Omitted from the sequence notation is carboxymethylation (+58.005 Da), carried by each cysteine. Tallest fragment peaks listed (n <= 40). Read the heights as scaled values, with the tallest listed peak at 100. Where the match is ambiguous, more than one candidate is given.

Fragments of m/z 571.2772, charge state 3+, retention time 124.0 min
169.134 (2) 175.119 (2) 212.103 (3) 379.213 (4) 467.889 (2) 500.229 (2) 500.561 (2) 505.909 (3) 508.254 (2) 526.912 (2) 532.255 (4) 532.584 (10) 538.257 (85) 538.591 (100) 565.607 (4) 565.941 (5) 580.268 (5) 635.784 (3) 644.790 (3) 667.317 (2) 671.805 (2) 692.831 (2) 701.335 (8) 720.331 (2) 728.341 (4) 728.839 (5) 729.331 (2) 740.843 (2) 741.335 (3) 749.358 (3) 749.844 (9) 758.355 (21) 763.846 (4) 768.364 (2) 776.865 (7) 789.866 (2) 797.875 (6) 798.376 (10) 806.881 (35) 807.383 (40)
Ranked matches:
* VPNLEQLMQLEFGR and a calcium ion in place of two protons (+37.947 Da), position not fixed by the fragments [90%]
Observed mass: 1710.810 Da
Fragment matches:
  169.134 a(2)
  175.119 y(1)
  379.213 y(3)
  467.889 y(11)^3
  505.909 y(12)^3
  508.254 y(4)
  538.257 y(13)^3
  538.591 y(13)^3 13C
  565.607 parent-17^3
  565.941 parent-17^3 13C
  635.784 y(10)-18^2
  644.790 y(10)^2
  701.335 y(11)^2
  749.844 y(12)-17^2
  758.355 y(12)^2
  797.875 y(13)-18^2
  798.376 y(13)-17^2
  806.881 y(13)^2
  807.383 y(13)^2 13C

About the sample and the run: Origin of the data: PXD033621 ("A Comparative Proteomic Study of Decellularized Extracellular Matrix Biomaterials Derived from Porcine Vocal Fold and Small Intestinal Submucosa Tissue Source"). Taxon: Sus scrofa. The sample: material: vocal fold; treatment: decellularized. The peptides come from proteins digested with trypsin. These spectra were measured on Orbitrap Fusion.